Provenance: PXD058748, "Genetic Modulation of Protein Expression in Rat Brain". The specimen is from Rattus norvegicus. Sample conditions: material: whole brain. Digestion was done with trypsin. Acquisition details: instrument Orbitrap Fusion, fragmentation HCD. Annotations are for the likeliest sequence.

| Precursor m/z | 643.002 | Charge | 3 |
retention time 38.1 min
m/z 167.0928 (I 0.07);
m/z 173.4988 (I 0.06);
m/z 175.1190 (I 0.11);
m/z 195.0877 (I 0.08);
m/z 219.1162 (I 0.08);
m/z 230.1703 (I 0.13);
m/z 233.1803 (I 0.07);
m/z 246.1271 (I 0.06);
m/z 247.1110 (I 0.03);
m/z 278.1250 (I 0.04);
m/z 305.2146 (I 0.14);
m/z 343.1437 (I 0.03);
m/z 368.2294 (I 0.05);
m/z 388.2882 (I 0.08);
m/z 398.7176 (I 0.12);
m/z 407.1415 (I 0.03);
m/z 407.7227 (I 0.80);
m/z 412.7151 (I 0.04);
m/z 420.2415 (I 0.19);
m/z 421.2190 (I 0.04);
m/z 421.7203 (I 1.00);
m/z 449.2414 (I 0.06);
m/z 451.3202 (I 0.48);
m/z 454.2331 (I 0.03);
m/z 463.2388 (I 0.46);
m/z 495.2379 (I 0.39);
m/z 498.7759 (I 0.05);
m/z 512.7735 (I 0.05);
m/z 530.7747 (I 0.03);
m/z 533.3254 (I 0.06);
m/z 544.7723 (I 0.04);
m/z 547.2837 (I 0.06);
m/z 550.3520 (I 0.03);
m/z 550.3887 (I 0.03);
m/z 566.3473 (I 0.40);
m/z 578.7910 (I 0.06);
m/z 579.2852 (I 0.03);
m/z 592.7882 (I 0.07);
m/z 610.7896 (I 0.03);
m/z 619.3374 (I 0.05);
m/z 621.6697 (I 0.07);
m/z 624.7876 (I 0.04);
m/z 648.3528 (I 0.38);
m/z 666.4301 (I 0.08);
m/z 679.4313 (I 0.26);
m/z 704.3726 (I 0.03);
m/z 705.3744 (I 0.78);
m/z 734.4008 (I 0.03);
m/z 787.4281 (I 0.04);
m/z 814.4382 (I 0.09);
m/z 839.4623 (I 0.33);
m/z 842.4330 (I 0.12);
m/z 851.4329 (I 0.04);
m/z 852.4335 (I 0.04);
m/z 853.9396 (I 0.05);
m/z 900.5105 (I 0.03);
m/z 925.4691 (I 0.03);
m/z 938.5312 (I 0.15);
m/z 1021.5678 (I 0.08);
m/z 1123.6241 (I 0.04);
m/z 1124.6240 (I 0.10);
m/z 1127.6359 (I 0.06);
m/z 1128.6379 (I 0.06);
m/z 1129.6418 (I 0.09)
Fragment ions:
- 421.7203: b5^2+
- 705.3744: b4
- 451.3202: y1
- 566.3473: y2
- 495.2379: b6^2+
- 648.3528: b3
- 839.4623: y4
- 679.4313: y3
- 420.2415: b1
- 938.5312: y5
- 305.2146: intact tag
- 842.4330: b5
- 814.4382: a5
- 195.0877: int GH
- 219.1162: int M(+15.99)V-CO
- 1021.5678: y6-CH4SO
- 167.0928: int GH-CO
- 621.6697: prec-CH4SO^3+
- 533.3254: b2
- 544.7723: b7^2+
- 624.7876: b8^2+
- 412.7151: b5-H2O^2+
- 925.4691: b6-CH4SO
- 247.1110: int M(+15.99)V
- 407.1415: int M(+15.99)VC(+57.02)
Candidates:
1. (+304.21)-DIDGHM(+15.99)VC(+57.02)LDK(+304.21)	very high, 99%
Theoretical neutral mass: 1925.9836 Da
Intensity explained: 62%
Bond coverage: 10 of 10
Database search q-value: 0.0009